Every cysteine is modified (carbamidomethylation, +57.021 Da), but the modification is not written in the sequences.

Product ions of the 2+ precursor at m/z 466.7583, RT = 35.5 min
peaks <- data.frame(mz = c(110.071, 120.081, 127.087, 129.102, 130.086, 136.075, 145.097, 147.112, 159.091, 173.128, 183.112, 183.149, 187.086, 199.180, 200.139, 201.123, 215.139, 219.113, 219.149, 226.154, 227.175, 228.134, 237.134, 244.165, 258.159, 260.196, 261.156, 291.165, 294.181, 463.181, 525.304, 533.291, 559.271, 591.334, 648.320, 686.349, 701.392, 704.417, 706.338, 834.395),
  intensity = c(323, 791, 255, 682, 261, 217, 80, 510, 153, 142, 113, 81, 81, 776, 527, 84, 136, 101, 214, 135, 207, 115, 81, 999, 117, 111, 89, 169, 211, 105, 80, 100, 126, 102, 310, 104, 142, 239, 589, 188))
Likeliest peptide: IIFAEDPK - secure
Mods: none | Formula: C44H69N9O13 | Monoisotopic mass: 931.5015 Da | Mass error: +0.6 ppm | Explained intensity: 54% | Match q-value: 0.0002 | Protein: Probable inactive 1-aminocyclopropane-1-carboxylate synthase-like protein 2 (LOC116308956, A0A6P8JCK1) | Measured neutral mass: 931.502 Da | Order taken from the database: A4-D6
Ion assignments: 120.081 immonium F, 129.102 y1-H2O, 130.086 y1-NH3, 147.112 y1, 199.180 a2, 219.113 internal-FA, 226.154 y2-H2O, 227.175 b2, 244.165 y2, 463.181 internal-FAED, 559.271 y5, 706.338 y6

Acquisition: Taxon: Actinia fragacea. Sample conditions: material: nematocysts; extract: SDT buffer protein extract, trypsin digest. Digestion protease: trypsin. Data were collected on Q Exactive HF.